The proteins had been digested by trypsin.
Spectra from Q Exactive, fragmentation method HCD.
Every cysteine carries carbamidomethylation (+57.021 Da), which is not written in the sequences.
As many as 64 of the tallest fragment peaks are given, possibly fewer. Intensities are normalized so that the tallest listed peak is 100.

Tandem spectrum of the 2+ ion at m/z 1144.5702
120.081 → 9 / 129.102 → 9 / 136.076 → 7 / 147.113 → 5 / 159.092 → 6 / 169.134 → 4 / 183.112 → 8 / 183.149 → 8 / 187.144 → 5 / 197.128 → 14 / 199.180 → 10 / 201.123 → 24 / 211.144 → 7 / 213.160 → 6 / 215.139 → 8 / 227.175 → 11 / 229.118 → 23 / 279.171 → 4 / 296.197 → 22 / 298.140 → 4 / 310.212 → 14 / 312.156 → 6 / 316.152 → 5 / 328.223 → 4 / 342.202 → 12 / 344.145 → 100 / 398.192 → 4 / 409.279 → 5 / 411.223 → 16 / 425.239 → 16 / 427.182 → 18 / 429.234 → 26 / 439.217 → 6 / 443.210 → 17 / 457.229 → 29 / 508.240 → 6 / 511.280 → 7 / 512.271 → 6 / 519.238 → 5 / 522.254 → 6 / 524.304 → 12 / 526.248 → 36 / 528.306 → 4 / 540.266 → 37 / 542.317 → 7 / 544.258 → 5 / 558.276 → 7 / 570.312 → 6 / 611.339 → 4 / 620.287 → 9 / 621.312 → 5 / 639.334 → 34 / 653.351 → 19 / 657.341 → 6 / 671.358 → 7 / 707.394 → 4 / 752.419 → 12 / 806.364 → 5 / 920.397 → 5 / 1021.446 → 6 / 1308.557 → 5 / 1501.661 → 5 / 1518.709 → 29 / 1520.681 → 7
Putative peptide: LDDILTVPLATDTNWTDEQK, 0.99
Chemical formula: C100H158N24O37
Precursor neutral mass: 2287.126 Da
Stretches of unproven order: L1-D2, P8-L9, A10-D12, D17-Q19
What each peak is:
  147.113 y1
  519.238 y4
  620.287 y5
  806.364 y6
  920.397 y7
  1021.446 y8
  1308.557 y11
  1518.709 y13
  229.118 b2
  344.145 b3
  457.229 b4
  570.312 b5
  671.358 b6
  129.102 y1-H2O
  1501.661 y13-NH3
  439.217 b4-H2O
  653.351 b6-H2O
  752.419 b7-H2O
  201.123 a2
  316.152 a3
  429.234 a4
  542.317 a5
  169.134 int(VP-CO)
  183.149 int(PL-CO)
  187.144 int(LT-CO)
  197.128 int(VP)
  199.180 int(IL-CO)
  211.144 int(PL)
  215.139 int(LT)
  227.175 int(IL)
  310.212 int(VPL)
  328.223 int(ILT)
  342.202 int(DIL)
  159.092 imm. W